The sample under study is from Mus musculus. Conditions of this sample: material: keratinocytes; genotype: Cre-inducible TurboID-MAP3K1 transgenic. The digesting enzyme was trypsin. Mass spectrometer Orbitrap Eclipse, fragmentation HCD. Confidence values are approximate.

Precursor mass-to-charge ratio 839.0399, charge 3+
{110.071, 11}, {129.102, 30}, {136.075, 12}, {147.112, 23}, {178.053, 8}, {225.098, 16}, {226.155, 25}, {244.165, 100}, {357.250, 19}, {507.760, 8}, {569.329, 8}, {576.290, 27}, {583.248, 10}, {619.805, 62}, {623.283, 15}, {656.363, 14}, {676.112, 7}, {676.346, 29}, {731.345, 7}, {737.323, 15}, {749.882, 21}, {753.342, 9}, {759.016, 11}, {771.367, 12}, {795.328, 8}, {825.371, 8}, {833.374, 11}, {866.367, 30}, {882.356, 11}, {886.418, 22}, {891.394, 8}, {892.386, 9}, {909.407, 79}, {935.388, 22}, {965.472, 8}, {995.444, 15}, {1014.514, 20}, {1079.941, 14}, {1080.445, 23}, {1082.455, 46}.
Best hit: (fo)-YNGVFQEC(cam)C(cam)QAEDKGAC(cam)LLPK (confidence 40%)
What each peak is: y1-H2O (129.102); Imm-Y (136.075); y1 (147.112); y2-H2O (226.155); y2 (244.165); y3 (357.250); b6 (737.323); y14^2+ (825.371); p-NH3^3+ (833.374); b7 (866.367); b18^2+ (1079.941); b18^2+ M+1 (1080.445)